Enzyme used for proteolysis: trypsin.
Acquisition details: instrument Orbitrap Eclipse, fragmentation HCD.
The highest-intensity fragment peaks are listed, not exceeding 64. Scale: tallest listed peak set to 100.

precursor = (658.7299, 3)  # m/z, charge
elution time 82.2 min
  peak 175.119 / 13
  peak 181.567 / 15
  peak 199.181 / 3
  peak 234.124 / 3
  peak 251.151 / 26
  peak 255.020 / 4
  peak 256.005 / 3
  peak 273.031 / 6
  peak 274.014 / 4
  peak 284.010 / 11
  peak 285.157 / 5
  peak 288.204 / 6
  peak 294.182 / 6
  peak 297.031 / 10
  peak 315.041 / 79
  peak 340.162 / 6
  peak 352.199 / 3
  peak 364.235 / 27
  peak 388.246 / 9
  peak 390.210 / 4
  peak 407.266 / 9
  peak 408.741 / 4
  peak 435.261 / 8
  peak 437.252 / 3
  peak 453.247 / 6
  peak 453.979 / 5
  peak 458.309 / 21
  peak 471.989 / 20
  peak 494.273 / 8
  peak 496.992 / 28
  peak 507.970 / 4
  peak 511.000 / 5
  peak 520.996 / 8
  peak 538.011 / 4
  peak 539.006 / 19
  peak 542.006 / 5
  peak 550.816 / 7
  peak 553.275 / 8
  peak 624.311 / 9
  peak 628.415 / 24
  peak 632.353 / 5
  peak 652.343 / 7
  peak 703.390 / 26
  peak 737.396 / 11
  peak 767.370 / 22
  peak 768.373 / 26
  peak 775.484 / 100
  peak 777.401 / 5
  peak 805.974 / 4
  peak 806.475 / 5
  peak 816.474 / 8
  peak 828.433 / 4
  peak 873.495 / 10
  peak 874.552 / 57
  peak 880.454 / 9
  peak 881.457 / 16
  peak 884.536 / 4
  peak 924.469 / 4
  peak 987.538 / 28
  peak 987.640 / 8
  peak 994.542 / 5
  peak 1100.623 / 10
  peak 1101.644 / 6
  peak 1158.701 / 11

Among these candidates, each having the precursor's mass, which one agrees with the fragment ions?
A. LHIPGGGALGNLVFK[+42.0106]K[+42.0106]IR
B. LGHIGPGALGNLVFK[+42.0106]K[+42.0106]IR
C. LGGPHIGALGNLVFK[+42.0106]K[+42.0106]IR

Candidate A.

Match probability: 90%
Annotation: 775.48 = y5, 874.55 = y6, 987.54 = b11, 364.24 = b3, 703.39 = b8, 251.15 = b2, 628.42 = y4, 458.31 = y3, 175.12 = y1, 1158.70 = y9, 1100.62 = b12, 873.50 = b10, 388.25 = y5(2+), 987.64 = y7, 494.27 = b11(2+), 816.47 = b9, 550.82 = b12(2+), 453.25 = int(PGGGAL), 288.20 = y2, 340.16 = int(PGGGA), 285.16 = int(LGN), 806.48 = y15(2+) iso1, 632.35 = b7, 805.97 = y15(2+), 408.74 = b9(2+), 437.25 = b10(2+), 352.20 = b8(2+)